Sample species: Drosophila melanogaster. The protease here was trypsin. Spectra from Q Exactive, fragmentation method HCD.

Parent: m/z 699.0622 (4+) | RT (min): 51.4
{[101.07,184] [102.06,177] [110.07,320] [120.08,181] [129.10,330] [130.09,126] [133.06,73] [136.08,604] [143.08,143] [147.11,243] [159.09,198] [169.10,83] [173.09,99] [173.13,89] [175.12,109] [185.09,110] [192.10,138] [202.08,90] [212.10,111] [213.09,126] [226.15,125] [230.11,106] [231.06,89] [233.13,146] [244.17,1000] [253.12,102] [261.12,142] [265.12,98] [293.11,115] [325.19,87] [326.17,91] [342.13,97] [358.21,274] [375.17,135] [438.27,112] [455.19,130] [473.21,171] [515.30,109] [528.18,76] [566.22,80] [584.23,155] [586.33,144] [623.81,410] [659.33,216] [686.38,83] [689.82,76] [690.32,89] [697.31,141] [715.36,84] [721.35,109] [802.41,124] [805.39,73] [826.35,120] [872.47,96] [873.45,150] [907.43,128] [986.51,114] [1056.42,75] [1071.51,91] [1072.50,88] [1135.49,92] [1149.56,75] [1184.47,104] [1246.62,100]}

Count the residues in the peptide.
Peptide length = 23 residues.

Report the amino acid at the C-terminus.
K, that is, lysine.

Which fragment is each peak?
147.11 -> y1 +K | 358.21 -> y3 +PN | 686.38 -> y6 +EAK | 872.47 -> y7 +W | 986.51 -> y8 +N | 1149.56 -> y9 +Y | 1246.62 -> y10 +P | 623.81 -> y10^2+ | 659.33 -> y11^2+ +A | 805.39 -> y13^2+ +YE | 455.19 -> b4 | 584.23 -> b5 +E | 697.31 -> b6 +L | 826.35 -> b7 +E | 1056.42 -> b9 +DD | 1184.47 -> b10 +Q | 129.10 -> y1-18 | 130.09 -> y1-17 | 566.22 -> b5-18 | 375.17 -> internal PYN | 101.07 -> imm. Q | 102.06 -> imm. E | 110.07 -> imm. H | 136.08 -> imm. Y | 159.09 -> imm. W

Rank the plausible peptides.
{"SEHTELEDDQYEAPYNWEAKPNK": "fairly confident, 95%"}

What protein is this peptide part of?
DNA-directed RNA polymerase II subunit RPB3 (Polr2C, O97183), residues 207 to 229.

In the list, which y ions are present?
y1, y3, y6, y7, y8, y9, y10, y11 and y13.

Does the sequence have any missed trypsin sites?
No site was missed.

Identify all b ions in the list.
b4, b5, b6, b7, b9 and b10.